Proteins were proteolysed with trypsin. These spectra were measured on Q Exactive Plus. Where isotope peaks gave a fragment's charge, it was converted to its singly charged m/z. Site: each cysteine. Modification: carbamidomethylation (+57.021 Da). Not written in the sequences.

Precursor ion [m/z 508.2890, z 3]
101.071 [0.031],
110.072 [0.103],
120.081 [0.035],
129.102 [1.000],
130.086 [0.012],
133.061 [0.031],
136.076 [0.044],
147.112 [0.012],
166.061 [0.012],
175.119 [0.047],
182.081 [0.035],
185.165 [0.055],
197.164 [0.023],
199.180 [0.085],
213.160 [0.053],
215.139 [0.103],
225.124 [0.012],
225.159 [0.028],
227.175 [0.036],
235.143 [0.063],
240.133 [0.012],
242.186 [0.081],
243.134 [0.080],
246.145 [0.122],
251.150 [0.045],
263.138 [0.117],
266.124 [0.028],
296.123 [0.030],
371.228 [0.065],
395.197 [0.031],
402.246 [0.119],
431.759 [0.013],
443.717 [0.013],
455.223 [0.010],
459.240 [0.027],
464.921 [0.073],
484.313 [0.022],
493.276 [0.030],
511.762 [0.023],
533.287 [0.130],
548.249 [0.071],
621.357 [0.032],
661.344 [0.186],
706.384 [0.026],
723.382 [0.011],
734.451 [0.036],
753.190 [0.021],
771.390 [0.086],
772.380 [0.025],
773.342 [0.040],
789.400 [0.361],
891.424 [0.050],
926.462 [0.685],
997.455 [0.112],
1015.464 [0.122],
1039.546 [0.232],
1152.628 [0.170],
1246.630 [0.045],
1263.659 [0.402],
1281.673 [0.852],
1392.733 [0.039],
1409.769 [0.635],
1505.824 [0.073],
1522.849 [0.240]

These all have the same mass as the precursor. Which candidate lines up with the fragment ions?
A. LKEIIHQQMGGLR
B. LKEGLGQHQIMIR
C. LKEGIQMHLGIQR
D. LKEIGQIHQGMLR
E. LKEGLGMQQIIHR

A - LKEIIHQQMGGLR.

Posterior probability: 99%
Ions assigned:
1281.673 y11
926.462 y8
1409.769 y12
1263.659 y11-H2O
789.400 y7
1522.849 precursor
1039.546 y9
661.344 y6
1152.628 y10
533.287 y5
402.246 y4
110.072 imm(H)
215.139 int EI-CO
199.180 int II-CO
242.186 b2
243.134 int EI
371.228 b3
175.119 y1
251.150 int IH
1392.733 y12-NH3
227.175 int II
734.451 b6
101.071 imm(Q)
493.276 int EIIH
225.159 b2-NH3
266.124 int HQ
772.380 y7-NH3
511.762 y9-NH3++
484.313 b4
431.759 b7++
225.124 int EI-H2O
455.223 y8-NH3++